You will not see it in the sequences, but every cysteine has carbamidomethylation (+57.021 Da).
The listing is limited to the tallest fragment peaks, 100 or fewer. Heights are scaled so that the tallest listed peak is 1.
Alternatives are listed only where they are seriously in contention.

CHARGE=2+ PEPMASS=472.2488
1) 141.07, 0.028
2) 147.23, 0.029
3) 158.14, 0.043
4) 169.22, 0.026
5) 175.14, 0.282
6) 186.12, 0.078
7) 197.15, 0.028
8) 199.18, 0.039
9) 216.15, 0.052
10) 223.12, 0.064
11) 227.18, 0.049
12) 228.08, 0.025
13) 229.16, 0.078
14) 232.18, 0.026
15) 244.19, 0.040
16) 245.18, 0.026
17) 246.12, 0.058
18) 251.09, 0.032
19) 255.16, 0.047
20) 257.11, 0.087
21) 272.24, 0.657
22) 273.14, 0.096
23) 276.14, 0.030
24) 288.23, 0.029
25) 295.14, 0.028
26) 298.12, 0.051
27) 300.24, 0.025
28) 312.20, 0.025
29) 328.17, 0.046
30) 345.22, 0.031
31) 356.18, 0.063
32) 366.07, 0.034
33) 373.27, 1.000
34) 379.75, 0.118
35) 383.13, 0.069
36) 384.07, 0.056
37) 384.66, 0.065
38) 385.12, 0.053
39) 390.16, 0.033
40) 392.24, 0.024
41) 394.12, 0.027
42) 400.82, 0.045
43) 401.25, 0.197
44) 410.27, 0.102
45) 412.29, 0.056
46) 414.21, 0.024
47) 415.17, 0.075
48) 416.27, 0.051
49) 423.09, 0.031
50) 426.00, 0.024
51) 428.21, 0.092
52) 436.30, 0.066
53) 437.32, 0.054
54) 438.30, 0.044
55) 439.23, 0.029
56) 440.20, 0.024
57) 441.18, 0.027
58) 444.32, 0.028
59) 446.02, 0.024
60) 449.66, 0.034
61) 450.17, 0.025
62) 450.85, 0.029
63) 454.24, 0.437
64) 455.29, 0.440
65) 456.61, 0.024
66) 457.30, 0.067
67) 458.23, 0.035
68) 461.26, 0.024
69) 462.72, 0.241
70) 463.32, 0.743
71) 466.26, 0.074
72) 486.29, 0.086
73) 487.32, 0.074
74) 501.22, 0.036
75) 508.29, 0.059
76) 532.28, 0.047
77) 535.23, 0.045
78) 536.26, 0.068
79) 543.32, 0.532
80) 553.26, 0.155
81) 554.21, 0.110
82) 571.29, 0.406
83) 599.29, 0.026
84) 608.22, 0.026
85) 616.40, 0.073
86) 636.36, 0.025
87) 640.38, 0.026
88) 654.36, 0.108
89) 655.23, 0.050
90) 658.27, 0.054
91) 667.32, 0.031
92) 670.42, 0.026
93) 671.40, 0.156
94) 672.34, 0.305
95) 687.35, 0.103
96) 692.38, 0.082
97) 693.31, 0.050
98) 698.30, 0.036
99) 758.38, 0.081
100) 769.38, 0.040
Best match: GGASQGLTPR
Confidence in the match: 0.99
Mods: none
Formula: C38H66N14O14
Error: -5.6 ppm
Explained intensity: 53%
Cleavages seen: 7 of 9
Protein's organism: Prymnesium parvum
Precursor neutral mass: 942.483 Da
Order not fixed by the main ion series: G1-A3
Peaks accounted for:
y1 175.14
y2 272.24
y3 373.27
y4 486.29
y5 543.32
y6 671.40
y7 758.38
y7²⁺ 379.75
b3 186.12
b4 273.14
b5 401.25
b7 571.29
b8 672.34
b9 769.38
y3-NH3 356.18
b5-H2O 383.13
b6-NH3 441.18
b7-H2O 553.26
b8-H2O or y6-NH3 654.36
precursor-H2O²⁺ 463.32

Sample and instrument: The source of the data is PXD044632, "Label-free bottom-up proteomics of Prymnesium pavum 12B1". The sample comes from Prymnesium parvum. Conditions of this sample: strain: 12B1; material: lyophilized cell pellet; extract: tryptic peptides (urea/SDS lysate). Cleavage enzyme: trypsin. MS2 spectra: CID, acquired on Orbitrap Fusion. The fragment scans are low resolution (about ±0.5 m/z).